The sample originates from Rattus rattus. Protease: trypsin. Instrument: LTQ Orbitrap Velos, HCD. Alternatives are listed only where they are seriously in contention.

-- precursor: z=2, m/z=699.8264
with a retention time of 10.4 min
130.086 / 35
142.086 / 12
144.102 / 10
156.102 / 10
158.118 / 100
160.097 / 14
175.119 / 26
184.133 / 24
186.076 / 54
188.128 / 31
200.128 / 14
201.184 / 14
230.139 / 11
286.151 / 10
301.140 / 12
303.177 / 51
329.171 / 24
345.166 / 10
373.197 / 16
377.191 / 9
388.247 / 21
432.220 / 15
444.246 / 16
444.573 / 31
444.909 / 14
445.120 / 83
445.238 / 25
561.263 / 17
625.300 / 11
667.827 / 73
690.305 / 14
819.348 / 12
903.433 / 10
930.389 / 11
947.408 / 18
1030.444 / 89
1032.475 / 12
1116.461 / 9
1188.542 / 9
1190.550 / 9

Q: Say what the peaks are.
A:
y1 +R	175.119
y2 +Q	303.177
y3 +E	432.220
y4 +E	561.263
y5 +E	690.305
y6 +E	819.348
y7 +Q	947.408
y2-NH3	286.151
b5-CH4SO	903.433
b6-CH4SO	1032.475
precursor-CH4SO++	667.827

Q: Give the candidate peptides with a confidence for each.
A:
#1 (+304.21)-M(+15.99)QEEEEQR [0.99]

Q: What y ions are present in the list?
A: y1, y2, y3, y4, y5, y6 and y7.